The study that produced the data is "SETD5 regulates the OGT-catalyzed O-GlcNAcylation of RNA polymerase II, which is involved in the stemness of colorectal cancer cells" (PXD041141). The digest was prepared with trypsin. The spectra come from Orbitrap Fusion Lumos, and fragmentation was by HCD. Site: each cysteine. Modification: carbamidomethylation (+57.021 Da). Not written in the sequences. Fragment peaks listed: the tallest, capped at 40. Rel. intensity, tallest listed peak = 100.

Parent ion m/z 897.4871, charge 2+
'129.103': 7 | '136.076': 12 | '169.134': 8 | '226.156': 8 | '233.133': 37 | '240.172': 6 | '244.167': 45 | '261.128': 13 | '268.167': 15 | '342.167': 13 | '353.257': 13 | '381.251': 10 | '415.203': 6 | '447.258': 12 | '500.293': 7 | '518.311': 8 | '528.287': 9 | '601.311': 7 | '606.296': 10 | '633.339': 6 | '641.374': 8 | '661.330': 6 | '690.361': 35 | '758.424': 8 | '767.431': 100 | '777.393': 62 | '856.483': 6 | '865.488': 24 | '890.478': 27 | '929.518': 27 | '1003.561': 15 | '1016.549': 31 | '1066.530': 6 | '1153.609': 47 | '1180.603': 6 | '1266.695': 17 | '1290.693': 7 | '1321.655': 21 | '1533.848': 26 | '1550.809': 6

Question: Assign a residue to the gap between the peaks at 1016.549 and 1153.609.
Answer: Subtraction gives 137.060, which matches the residue mass of histidine (H) (137.059).

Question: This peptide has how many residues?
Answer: Its length is 16 residues.

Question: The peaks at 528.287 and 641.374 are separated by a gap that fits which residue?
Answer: The step is 113.087; leucine or isoleucine (L/I) has residue mass 113.084 and matches it.

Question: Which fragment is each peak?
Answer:
y2 +PK: 244.17
y5 +CTT: 606.30
y8 +PLI: 929.52
y9 +S: 1016.55
y10 +H: 1153.61
y11 +I: 1266.70
y14 +PGL: 1533.85
y14^2: 767.43
b2 +M[+15.9949]L: 261.13
b4 +PG: 415.20
b5 +L: 528.29
b6 +I: 641.37
b14: 1550.81
y1-H2O: 129.10
y2-H2O: 226.16
y14-H2O^2: 758.42
a2: 233.13
a5: 500.29
precursor-CH4SO^2: 865.49
internal LPG: 268.17
internal LPGL: 381.25
internal PGLIH: 518.31

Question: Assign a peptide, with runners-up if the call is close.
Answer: M[+15.9949]LPGLIHSPLICTTPK - 0.99